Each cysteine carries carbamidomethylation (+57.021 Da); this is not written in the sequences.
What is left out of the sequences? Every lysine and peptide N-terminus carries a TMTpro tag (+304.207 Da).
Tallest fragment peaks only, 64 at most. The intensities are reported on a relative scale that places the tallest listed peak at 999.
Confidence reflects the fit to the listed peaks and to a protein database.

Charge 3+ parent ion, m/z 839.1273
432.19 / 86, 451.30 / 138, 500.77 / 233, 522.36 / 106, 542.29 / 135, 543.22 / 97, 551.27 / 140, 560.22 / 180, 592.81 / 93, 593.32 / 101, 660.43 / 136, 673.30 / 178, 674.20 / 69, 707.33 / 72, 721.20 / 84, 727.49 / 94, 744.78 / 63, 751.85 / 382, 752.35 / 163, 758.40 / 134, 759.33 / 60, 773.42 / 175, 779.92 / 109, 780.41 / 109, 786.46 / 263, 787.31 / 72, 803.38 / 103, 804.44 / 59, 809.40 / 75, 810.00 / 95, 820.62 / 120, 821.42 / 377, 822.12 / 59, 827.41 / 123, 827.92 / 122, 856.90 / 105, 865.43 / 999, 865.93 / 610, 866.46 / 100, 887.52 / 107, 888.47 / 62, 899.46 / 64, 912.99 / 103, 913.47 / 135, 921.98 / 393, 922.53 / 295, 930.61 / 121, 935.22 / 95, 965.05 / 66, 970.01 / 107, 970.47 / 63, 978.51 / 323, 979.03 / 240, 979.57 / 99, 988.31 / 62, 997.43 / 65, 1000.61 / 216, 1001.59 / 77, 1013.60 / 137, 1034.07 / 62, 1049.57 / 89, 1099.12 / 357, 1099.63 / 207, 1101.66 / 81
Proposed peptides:
#1 NQILNLTTDNANILLQIDNA (prob. 0.90)
Mods: only the fixed ones; Molecular formula: C102[13C]7H184N28[15N]2O37; Calculated mass: 2514.3614 Da; Share of listed intensity explained: 46%; Bonds covered: 12 of 19; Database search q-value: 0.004; Protein: Keratin, type I cytoskeletal 10 (KRT10, P13645); Residues: 208-227; Taxon: Homo sapiens; Precursor neutral mass: 2514.360 Da; Specificity: one end was not made by the enzyme; Stretches of unproven order: N1-I3, T8-A11, D18-A20
Fragment matches: 432.19 y4+, 560.22 y5+, 673.30 y6+, 786.46 y7+, 899.46 y8+, 1013.60 y9+, 660.43 b3+, 773.42 b4+, 887.52 b5+, 1000.61 b6+, 1101.66 b7+, 751.85 b11++, 865.43 b13++, 921.98 b14++, 978.51 b15++, 1099.12 b17++, 542.29 y5-H2O+, 707.33 b10-H2O++, 912.99 b14-H2O++, 674.20 y6+ iso1, 787.31 y7+ iso1, 888.47 b5+ iso1, 1001.59 b6+ iso1

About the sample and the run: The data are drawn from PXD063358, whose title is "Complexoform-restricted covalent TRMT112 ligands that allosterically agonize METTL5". Organism of origin: Homo sapiens. Experimental condition: strain: Ramos; material: cells; extract: streptavidin enrichment of probe-labelled proteins (protein-directed ABPP); method: TMT multiplex, MS3, Orbitrap; multiplexed conditions: DMSO or competitors FWG-1A, FWG-1B, FWG-2A, FWG-2B (50 µM, 3 h) followed by alkyne probes FWG-3A, FWG-3B, FWG-4A, FWG-4B (10 µM, 1 h); fraction: 07. Proteolytic enzyme: trypsin. MS/MS fragmentation: CID. Low-resolution MS/MS; allow 0.5 m/z on fragment masses.